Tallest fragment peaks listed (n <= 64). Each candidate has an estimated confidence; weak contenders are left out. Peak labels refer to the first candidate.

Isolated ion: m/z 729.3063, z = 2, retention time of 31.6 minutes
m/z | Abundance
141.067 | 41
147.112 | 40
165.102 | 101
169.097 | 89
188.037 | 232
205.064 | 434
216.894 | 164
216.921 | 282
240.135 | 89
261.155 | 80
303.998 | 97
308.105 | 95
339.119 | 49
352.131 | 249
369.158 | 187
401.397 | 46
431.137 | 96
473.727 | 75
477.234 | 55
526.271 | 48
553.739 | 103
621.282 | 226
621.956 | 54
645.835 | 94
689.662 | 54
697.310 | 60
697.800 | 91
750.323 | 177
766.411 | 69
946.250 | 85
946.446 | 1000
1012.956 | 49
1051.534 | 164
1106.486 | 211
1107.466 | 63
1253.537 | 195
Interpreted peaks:
147.112  y(1) +K
261.155  y(2) +N
477.234  y(4) +SE
621.282  y(6) +GS
750.323  y(7) +E
946.446  y(9) +PV
473.727  y(9)^2
1106.486  y(10) +C(cam)
553.739  y(10)^2
1253.537  y(11) +F
205.064  b(2) +GM(ox)
352.131  b(3) +F
141.067  b(2)-64
308.105  internal-FC(cam)
Sequence: GM(ox)FC(cam)PVEGSSENK (high)
Modified residues: oxidation on M2 and carbamidomethylation on C4
Elemental formula: C59H92N16O23S2
Calculated mass: 1456.5963 Da
Matched intensity: 57%
Protein match: Dihydropyrimidinase-related protein 2 (DPYSL2, A0A3Q1MFI5)
Protein positions: 36-48
Measured neutral mass: 1456.598 Da
Peptide ends: one end was not made by the enzyme
Order not shown by the fragments: G1-M2, P5-V6, G8-S9, S10-E11

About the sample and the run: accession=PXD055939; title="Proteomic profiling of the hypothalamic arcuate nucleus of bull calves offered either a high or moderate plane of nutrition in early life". This sample is of Bos taurus origin. Experimental condition: material: hypothalamic arcuate nucleus. The digestion used trypsin. Spectra were recorded on Q Exactive HF using HCD fragmentation.